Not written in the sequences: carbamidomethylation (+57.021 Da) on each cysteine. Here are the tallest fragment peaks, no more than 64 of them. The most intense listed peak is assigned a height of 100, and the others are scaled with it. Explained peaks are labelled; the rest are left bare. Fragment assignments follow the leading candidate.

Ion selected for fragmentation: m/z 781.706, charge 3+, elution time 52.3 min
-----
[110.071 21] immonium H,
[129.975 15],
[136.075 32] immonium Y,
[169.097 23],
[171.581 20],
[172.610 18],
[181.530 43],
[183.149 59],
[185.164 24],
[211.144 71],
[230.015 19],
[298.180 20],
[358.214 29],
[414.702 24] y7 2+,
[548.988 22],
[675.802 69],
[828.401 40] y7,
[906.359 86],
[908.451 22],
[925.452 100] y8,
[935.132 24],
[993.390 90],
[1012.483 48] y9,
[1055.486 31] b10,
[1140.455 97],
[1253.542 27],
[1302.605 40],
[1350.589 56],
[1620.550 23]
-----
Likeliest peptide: HIDSSPYSPAYLSPPPESGWR
Assignment confidence: 0.60

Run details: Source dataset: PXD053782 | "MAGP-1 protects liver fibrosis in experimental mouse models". Biological source: Mus musculus. Experimental condition: material: liver extracellular matrix scaffold; genotype: wild type (Mfap2+/+ littermate); treatment: carbon tetrachloride (CCl4) injection; time: 8 weeks of CCl4; extract: decellularized insoluble matrix, in-solution digest. The enzyme used for digestion was trypsin. Instrument: LTQ Orbitrap Elite, HCD.